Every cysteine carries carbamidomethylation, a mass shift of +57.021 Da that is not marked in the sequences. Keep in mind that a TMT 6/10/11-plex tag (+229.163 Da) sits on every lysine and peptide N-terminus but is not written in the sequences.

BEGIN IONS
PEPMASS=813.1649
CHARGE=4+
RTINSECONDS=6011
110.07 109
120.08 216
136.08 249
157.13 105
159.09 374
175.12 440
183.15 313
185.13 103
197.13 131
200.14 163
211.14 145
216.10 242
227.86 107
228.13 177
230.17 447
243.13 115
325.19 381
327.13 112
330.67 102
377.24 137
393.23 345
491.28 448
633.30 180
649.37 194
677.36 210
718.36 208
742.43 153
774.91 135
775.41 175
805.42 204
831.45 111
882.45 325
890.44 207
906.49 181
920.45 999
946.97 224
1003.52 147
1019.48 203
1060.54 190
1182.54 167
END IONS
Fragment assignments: 175.12 = y1 +R | 393.23 = y3 +AF | 718.36 = y12(2+) | 774.91 = y13(2+) +L | 882.45 = y15(2+) +SQ | 946.97 = y16(2+) +E | 1003.52 = y17(2+) +L | 1060.54 = y18(2+) +N | 377.24 = b1 +F | 491.28 = b2 +N | 677.36 = b3 +W | 805.42 = b4 +Q | 920.45 = b5 +D | 831.45 = y7-NH3 | 649.37 = a3 | 157.13 = internal AI-CO | 183.15 = internal PL-CO | 185.13 = internal AI | 200.14 = internal LN-CO | 211.14 = internal PL | 216.10 = internal SQ | 228.13 = internal LN | 243.13 = internal LE | 325.19 = internal PLN | 120.08 = immonium F | 159.09 = immonium W | 230.17 = cleaved tag | 775.41 = y13(2+) M+1
Top hit: FNWQDPLNLESQLTEEEVAIRDAFR
Assignment confidence: very high, 99%
Chemical formula: C142[13C]4H222N37[15N]O46; Bonds covered: 13 of 24; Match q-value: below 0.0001; Organism: Drosophila melanogaster; Neutral mass: 3248.630 Da; Stretches of unproven order: P6-L7, S11-Q12, T14-D22, A23-F24

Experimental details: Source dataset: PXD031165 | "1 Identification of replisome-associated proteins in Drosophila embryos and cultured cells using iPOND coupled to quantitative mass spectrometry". The sample was taken from Drosophila melanogaster. Recorded for this sample: extract: iPOND streptavidin pull-down of EdU-labelled nascent chromatin; multiplexed conditions: EdU pulse and thymidine chase replicates. Proteolysis was carried out with trypsin. Fragment ions were generated by HCD.